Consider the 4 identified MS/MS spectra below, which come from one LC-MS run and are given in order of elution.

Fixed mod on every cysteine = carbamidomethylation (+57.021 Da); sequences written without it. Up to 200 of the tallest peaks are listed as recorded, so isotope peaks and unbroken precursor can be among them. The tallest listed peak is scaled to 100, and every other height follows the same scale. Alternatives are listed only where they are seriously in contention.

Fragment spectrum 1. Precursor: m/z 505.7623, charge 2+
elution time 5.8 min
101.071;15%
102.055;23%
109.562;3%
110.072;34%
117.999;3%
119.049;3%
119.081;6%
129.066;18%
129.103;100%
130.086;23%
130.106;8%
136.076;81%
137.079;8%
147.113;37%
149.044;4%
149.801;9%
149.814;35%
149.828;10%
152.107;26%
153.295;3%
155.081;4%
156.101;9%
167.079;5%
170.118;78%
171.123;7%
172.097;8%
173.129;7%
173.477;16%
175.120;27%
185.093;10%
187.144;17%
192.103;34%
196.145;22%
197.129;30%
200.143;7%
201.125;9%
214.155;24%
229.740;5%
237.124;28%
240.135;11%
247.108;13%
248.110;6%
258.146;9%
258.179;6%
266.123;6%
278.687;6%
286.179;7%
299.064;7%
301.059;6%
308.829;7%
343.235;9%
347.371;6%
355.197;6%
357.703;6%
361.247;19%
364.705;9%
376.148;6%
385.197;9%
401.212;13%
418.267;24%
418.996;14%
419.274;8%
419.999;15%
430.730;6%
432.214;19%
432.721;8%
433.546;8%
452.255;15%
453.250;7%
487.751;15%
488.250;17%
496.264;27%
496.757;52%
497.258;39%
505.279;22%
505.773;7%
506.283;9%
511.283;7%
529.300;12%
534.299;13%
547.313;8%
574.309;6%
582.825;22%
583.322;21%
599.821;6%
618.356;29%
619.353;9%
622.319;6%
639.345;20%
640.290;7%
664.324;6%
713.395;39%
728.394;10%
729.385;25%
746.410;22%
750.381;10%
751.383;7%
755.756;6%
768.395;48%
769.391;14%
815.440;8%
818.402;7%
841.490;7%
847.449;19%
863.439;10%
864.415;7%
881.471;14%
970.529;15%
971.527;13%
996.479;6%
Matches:
* YTQAEGK(hib)K (90%)
Explained peaks: 101.071 is immonium Q; 102.055 is immonium E; 129.103 is y_1-H2O; 130.086 is y_1-NH3; 130.106 is y_1-H2O M+1; 136.076 is immonium Y; 137.079 is immonium Y M+1; 147.113 is y_1; 237.124 is a_2; 247.108 is b_2-H2O; 343.235 is y_2-H2O; 361.247 is y_2; 364.705 is y_6-H2O²⁺; 376.148 is b_3-NH3; 418.267 is y_3; 419.274 is y_3 M+1; 496.757 is p-H2O²⁺; 497.258 is p-H2O²⁺ M+1; 529.300 is y_4-H2O; 547.313 is y_4; 618.356 is y_5; 728.394 is y_6-H2O; 729.385 is y_6-NH3; 746.410 is y_6; 847.449 is y_7; 864.415 is b_7

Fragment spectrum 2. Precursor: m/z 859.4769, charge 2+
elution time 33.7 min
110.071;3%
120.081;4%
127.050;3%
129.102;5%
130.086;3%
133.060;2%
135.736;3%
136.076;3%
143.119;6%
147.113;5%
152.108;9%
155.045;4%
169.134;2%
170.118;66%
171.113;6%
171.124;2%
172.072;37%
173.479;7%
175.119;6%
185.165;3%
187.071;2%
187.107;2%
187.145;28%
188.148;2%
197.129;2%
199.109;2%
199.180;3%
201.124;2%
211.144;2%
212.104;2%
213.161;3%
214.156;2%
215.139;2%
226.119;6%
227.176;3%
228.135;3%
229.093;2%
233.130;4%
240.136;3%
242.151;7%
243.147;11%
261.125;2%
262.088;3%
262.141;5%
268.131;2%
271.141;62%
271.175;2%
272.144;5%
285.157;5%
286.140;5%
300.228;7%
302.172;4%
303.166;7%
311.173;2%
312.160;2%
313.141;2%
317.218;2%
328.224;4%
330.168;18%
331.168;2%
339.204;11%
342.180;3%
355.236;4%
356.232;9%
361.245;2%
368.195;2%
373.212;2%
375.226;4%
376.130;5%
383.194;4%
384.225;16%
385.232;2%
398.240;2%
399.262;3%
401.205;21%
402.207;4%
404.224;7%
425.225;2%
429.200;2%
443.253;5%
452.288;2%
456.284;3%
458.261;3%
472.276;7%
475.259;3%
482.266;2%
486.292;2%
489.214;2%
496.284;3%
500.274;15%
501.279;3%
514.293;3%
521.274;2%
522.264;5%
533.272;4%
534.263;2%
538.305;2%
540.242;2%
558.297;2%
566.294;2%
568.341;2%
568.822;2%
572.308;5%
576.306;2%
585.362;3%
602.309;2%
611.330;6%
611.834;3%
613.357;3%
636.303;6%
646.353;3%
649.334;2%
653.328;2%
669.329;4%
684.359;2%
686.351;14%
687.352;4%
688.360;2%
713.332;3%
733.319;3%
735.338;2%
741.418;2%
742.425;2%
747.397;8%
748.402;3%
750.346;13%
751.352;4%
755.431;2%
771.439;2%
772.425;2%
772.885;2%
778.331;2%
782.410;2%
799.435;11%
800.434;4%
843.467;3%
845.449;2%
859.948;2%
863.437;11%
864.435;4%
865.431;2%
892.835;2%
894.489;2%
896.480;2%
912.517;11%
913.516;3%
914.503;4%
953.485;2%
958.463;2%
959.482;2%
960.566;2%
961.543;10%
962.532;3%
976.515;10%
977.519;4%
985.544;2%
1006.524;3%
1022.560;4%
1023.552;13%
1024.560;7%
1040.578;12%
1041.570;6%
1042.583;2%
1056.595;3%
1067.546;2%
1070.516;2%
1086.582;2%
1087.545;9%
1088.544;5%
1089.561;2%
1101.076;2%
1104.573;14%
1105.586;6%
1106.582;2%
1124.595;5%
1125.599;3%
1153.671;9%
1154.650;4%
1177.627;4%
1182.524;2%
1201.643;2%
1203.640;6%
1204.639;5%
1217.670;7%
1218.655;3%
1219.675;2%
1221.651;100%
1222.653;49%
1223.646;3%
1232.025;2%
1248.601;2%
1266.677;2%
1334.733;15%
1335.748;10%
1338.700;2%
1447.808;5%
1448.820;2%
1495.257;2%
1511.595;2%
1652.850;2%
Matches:
* GNVIIPYK(hib)TIEGTAR (90%)
Explained peaks: 136.076 is immonium Y; 155.045 is b_2-NH3; 172.072 is b_2; 175.119 is y_1; 243.147 is a_3; 271.141 is b_3; 272.144 is b_3 M+1; 356.232 is a_4; 384.225 is b_4; 385.232 is b_4 M+1; 401.205 is internal TIEG; 402.207 is internal TIEG M+1; 404.224 is y_4; 475.259 is internal PYK(hib); 533.272 is y_5; 576.306 is internal PYK(hib)T; 611.330 is y_10²⁺; 611.834 is y_10²⁺ M+1; 646.353 is y_6; 747.397 is y_7; 748.402 is y_7 M+1; 772.425 is b_14²⁺; 961.543 is y_8; 1124.595 is y_9; 1125.599 is y_9 M+1; 1203.640 is y_10-H2O; 1204.639 is y_10-H2O M+1; 1221.651 is y_10; 1222.653 is y_10 M+1; 1223.646 is y_10 M+2; 1334.733 is y_11; 1447.808 is y_12; 1448.820 is y_12 M+1

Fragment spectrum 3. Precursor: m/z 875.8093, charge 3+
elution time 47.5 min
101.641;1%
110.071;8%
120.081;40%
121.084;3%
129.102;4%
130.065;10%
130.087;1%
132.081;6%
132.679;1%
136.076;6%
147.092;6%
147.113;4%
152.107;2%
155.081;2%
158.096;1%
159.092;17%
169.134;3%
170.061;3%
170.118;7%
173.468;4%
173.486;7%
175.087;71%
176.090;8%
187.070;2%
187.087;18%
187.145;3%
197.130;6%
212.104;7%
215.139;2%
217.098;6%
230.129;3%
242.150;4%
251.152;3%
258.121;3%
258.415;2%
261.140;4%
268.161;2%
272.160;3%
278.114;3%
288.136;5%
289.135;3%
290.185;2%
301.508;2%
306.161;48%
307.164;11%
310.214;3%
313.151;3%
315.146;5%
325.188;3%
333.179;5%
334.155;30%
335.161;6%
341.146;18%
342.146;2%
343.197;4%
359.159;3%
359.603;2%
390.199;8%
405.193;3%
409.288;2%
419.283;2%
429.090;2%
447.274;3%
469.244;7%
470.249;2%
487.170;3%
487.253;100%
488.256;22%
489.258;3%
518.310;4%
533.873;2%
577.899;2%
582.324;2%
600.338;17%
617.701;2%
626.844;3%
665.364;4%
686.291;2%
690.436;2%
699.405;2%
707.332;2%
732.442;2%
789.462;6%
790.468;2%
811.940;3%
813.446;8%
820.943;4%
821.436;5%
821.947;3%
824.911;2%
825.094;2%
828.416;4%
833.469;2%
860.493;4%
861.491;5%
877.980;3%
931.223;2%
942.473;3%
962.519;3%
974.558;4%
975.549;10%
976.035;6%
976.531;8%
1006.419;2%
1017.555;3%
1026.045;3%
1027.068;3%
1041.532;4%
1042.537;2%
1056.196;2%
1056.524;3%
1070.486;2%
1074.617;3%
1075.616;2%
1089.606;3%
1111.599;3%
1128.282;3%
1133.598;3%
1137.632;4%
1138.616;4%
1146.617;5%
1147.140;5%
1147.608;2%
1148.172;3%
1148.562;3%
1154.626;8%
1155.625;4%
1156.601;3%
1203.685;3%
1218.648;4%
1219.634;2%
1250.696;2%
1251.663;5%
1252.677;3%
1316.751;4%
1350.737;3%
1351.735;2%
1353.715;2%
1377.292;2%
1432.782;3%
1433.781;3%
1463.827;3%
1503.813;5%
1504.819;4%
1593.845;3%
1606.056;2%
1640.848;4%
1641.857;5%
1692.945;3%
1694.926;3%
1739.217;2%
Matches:
* FWAGLTPVLHAK(hib)ELYNVLPGGEK (90%)
Explained peaks: 110.071 is immonium H; 120.081 is immonium F; 121.084 is immonium F M+1; 129.102 is y_1-H2O; 130.065 is y_2-NH3²⁺; 130.087 is y_1-NH3; 136.076 is immonium Y; 147.113 is y_1; 155.081 is internal PG; 159.092 is immonium W; 169.134 is internal PV-CO; 187.087 is y_4-NH3²⁺; 187.145 is internal LT-CO; 197.130 is internal PV; 212.104 is internal PGG; 215.139 is internal LT; 242.150 is internal AGL; 251.152 is internal LH; 272.160 is internal GLT; 278.114 is internal YN; 306.161 is a_2; 307.164 is a_2 M+1; 310.214 is internal PVL; 315.146 is internal WAG; 325.188 is internal LPGG; 333.179 is y_3; 334.155 is b_2; 335.161 is b_2 M+1; 341.146 is internal PGGE; 342.146 is internal PGGE M+1; 343.197 is internal AGLT; 390.199 is y_4; 405.193 is b_3; 447.274 is internal PVLH; 469.244 is y_5-H2O; 470.249 is y_5-H2O M+1; 487.253 is y_5; 488.256 is y_5 M+1; 489.258 is y_5 M+2; 518.310 is internal PVLHA; 582.324 is y_6-H2O; 600.338 is y_6; 699.405 is y_7; 732.442 is internal PVLHAK(hib); 811.940 is y_14-H2O²⁺; 813.446 is y_8; 820.943 is y_14²⁺; 975.549 is y_17²⁺; 1017.555 is y_18-NH3²⁺; 1026.045 is y_18²⁺; 1089.606 is y_10; 1137.632 is y_21-H2O²⁺; 1138.616 is b_20-NH3²⁺; 1146.617 is y_21²⁺; 1147.140 is b_20²⁺; 1218.648 is y_11; 1432.782 is y_12; 1433.781 is y_12 M+1; 1503.813 is y_13; 1504.819 is y_13 M+1; 1640.848 is y_14; 1641.857 is y_14 M+1

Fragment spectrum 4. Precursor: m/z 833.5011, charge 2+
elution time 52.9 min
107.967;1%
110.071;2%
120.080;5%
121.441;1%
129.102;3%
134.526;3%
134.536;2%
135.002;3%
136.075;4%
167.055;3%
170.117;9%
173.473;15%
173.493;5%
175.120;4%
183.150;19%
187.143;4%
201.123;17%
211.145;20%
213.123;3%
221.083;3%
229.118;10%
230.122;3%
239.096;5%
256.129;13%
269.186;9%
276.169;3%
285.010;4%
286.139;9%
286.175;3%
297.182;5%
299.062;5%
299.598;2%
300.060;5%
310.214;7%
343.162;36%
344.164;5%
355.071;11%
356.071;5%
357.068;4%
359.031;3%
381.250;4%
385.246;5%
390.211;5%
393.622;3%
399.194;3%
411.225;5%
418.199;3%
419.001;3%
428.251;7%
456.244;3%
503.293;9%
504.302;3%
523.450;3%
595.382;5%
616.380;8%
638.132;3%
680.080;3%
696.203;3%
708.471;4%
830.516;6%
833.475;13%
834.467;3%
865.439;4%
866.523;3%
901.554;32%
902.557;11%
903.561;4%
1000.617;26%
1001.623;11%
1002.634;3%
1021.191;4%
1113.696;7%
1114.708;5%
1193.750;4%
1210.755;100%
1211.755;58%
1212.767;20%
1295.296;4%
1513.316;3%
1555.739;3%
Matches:
* DLGGLPIVAK(hib)ILNTR (90%)
Explained peaks: 175.120 is y_1; 183.150 is internal LP-CO; 201.123 is a_2; 211.145 is internal LP; 229.118 is b_2; 230.122 is b_2 M+1; 276.169 is y_2; 286.139 is b_3; 286.175 is internal AK(hib); 310.214 is internal PIV; 343.162 is b_4; 344.164 is b_4 M+1; 381.250 is internal GLPI; 385.246 is internal VAK(hib); 390.211 is y_3; 428.251 is a_5; 456.244 is b_5; 503.293 is y_4; 595.382 is internal PIVAK(hib); 616.380 is y_5; 708.471 is internal PIVAK(hib)I; 830.516 is y_6; 901.554 is y_7; 902.557 is y_7 M+1; 903.561 is y_7 M+2; 1000.617 is y_8; 1001.623 is y_8 M+1; 1002.634 is y_8 M+2; 1113.696 is y_9; 1114.708 is y_9 M+1; 1193.750 is y_10-NH3; 1210.755 is y_10; 1211.755 is y_10 M+1; 1212.767 is y_10 M+2

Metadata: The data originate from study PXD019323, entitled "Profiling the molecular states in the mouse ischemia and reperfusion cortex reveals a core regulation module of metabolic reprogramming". Sampled organism(s): Mus musculus. Brain tissue lysed in 8 M urea, reduced, alkylated, trypsin digested; lactylpeptides enriched with pan anti-lactyllysine antibody beads; nanoLC (EASY-nLC 1000, 15 cm C18) on Q Exactive Plus, DDA top 12. Enzymatic digestion was performed using trypsin. Setup: Q Exactive Plus, HCD.